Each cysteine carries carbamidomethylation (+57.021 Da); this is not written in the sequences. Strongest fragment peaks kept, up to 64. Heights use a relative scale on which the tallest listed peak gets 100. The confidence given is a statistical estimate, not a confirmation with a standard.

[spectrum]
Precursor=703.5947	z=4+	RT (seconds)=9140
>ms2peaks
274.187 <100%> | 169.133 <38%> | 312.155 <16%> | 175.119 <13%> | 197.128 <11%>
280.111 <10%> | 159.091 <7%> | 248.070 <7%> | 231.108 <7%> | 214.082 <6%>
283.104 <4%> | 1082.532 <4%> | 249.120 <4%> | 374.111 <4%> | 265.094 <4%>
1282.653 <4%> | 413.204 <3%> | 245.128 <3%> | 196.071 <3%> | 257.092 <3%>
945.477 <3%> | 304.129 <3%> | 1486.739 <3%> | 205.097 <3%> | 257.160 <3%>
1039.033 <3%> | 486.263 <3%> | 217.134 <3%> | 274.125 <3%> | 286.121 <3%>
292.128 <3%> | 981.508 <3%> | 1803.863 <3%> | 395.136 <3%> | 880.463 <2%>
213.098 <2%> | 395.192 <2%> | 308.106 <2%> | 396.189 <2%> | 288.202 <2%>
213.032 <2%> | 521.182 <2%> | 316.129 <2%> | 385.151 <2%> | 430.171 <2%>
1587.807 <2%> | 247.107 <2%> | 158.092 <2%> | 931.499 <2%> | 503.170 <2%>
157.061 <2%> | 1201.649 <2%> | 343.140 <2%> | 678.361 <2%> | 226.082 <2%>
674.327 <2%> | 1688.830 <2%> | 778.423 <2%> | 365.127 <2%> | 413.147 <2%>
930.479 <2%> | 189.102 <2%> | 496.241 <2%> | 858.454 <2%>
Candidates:
- GSSCFPVDTTGFSLHSAIYAARPDVR: high
Modified residues: only the fixed ones
Monoisotopic mass: 2810.3446 Da
Mass error: +1.8 ppm
Share of listed intensity explained: 72%
Protein match: Beta-adducin (Add2, Q9QYB8)
Organism: Mus musculus
Residues whose order the peaks leave open: G1-V7, G11-F12, S13-L14, H15-R22, P23-D24
Annotated peaks: 175.12 -> y1; 274.19 -> y2; 486.26 -> y4; 678.36 -> y12^2; 778.42 -> y14^2; 880.46 -> y16^2; 981.51 -> y18^2; 1039.03 -> y19^2; 158.09 -> y1-NH3; 257.16 -> y2-NH3; 930.48 -> y8-NH3; 1201.65 -> y11-NH3; 214.08 -> b3-H2O; 374.11 -> b4-H2O; 521.18 -> b5-H2O; 169.13 -> PV-CO internal; 197.13 -> PV internal; 205.10 -> GF internal; 217.13 -> FP-CO internal; 245.13 -> FP internal; 248.07 -> SC internal; 280.11 -> CF-CO internal; 292.13 -> GFS internal; 308.11 -> CF internal; 312.16 -> PVD internal; 395.14 -> SCF internal; 413.20 -> PVDT internal

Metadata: Material from Mus musculus was analysed. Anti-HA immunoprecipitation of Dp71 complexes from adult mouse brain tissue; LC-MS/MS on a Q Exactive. enzyme=trypsin. Acquisition details: instrument Q Exactive, fragmentation HCD.